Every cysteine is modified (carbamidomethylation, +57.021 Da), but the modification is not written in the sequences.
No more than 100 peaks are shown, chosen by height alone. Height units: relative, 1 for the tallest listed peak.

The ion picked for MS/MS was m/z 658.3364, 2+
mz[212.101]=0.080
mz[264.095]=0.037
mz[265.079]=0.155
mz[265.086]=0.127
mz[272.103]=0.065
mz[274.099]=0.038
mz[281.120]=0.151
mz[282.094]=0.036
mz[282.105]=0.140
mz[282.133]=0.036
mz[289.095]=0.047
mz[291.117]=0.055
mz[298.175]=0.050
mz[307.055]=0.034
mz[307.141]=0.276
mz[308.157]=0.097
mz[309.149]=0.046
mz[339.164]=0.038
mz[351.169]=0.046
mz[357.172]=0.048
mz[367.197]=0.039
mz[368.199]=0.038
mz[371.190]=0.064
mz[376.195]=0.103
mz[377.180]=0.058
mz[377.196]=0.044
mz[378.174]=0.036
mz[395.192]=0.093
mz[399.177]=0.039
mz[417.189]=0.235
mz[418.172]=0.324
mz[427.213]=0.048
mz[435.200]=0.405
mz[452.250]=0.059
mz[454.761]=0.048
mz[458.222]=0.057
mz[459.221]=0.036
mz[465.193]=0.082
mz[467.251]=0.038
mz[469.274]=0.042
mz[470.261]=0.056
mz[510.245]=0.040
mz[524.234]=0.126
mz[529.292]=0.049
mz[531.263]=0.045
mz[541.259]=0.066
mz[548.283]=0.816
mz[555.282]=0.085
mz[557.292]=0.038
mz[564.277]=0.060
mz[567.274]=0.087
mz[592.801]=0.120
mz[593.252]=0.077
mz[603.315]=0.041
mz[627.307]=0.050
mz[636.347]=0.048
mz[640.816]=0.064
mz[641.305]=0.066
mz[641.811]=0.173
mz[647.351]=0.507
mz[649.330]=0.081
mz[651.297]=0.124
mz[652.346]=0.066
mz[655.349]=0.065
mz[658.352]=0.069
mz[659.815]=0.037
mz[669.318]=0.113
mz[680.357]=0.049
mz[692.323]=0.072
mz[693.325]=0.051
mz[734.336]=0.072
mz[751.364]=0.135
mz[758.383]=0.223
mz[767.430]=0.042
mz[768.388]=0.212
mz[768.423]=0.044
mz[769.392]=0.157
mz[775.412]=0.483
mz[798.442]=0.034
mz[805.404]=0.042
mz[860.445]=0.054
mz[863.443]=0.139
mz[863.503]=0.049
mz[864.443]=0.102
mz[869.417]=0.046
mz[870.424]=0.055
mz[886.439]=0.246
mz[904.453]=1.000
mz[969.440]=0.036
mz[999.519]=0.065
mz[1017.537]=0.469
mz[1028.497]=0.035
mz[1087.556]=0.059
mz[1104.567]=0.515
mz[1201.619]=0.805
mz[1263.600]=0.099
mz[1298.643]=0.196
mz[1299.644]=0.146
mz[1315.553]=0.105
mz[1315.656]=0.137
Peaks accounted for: 307.141 -> y2+ +CK; 435.200 -> y3+ +Q; 548.283 -> y4+ +I; 647.351 -> y5+ +V; 775.412 -> y6+ +Q; 904.453 -> y7+ +E; 1017.537 -> y8+ +I; 1104.567 -> y9+ +S; 1201.619 -> y10+ +P; 212.101 -> b2+ +NP; 541.259 -> b5+ +SIE; 669.318 -> b6+ +Q; 768.388 -> b7+ +V; 417.189 -> y3-H2O+; 418.172 -> y3-NH3+; 758.383 -> y6-NH3+; 886.439 -> y7-H2O+; 999.519 -> y8-H2O+; 592.801 -> y10-NH3++; 281.120 -> b3-H2O+; 282.105 -> b3-NH3+; 395.192 -> b4-NH3+; 524.234 -> b5-NH3+; 751.364 -> b7-NH3+; 649.330 -> prec-H2O++; 1315.656 -> prec+; 289.095 -> int(QC); 298.175 -> int(PSI); 339.164 -> int(EQV-H2O); 357.172 -> int(EQV); 371.190 -> int(IEQ); 458.222 -> int(SIEQ); 469.274 -> int(QVIQ); 470.261 -> int(IEQV); 459.221 -> int(SIEQ) 13C; 769.392 -> b7+ 13C
Best match: NPSIEQVIQCK
Assignment confidence: secure, 99%
Formula: C55H94N16O19S
Monoisotopic mass: 1314.6602 Da
Mass error: -1.5 ppm
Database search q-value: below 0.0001
Precursor neutral mass: 1314.658 Da
Order not fixed by the main ion series: C10-K11

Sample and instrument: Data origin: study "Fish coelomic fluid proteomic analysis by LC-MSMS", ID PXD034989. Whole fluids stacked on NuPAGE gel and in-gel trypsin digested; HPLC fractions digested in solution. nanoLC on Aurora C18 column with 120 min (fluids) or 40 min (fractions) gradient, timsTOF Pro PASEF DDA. For digestion, trypsin was used. Measurements were performed with timsTOF Pro as the instrument.